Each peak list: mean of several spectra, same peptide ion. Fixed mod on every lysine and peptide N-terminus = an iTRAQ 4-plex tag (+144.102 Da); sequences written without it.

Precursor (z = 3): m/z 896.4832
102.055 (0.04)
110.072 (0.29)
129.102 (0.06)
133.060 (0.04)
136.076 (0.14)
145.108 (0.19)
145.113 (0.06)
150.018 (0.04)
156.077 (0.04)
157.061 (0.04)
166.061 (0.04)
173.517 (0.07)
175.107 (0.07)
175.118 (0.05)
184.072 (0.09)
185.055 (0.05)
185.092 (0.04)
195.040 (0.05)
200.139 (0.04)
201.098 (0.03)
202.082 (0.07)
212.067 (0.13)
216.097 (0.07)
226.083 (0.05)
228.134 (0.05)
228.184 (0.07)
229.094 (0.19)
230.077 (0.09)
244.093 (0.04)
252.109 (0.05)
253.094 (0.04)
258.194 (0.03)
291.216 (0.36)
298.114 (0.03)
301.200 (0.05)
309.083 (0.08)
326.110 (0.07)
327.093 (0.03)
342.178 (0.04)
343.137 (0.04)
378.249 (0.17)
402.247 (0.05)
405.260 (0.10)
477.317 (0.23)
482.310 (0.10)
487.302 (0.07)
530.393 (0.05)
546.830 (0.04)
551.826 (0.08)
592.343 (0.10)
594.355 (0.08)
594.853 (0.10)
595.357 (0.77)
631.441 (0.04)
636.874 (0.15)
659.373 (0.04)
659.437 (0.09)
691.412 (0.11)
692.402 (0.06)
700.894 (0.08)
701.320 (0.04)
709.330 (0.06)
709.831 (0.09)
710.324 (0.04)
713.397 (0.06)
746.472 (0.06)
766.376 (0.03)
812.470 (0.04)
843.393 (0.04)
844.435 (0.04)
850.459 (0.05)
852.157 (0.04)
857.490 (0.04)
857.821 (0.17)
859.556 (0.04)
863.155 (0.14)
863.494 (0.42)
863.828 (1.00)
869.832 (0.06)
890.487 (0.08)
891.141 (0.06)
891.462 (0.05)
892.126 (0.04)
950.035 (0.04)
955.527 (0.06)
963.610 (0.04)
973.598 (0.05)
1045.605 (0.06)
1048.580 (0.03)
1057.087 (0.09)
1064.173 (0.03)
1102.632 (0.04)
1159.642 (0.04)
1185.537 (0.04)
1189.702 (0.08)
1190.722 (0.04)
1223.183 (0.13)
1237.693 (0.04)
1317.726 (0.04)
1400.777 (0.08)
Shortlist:
- IKESINESQT(ph)PEKVDVSK 80%
- IKESINES(ph)QTPEKVDVSK 15%
Marked peaks, taking the likeliest candidate:
- 102.055: imm E
- 145.108: intact tag
- 200.139: internal-IN-28
- 216.097: internal-SQ
- 226.083: internal-NE-18
- 228.134: internal-IN
- 244.093: internal-NE
- 258.194: b1
- 291.216: y1
- 378.249: y2
- 402.247: internal-KE
- 477.317: y3
- 482.310: y6^2
- 487.302: b6^2
- 530.393: b2
- 546.830: y7^2
- 551.826: b7^2
- 592.343: y4
- 631.441: a3
- 636.874: y9-98^2
- 659.373: b9^2
- 659.437: b3
- 691.412: y5
- 700.894: b10-98^2
- 713.397: internal-PEKVD
- 746.472: b4
- 812.470: internal-PEKVDV
- 859.556: b5
- 863.828: prec-98^3
- 890.487: prec-18^3
- 950.035: b13-98^2
- 963.610: y6
- 973.598: b6
- 1048.580: b14^2
- 1057.087: b15-98^2
- 1102.632: b7
- 1317.726: b9
- 1400.777: b10-98

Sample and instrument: In terms of species, the sample is from Plasmodium falciparum. Peptide fragmentation: HCD.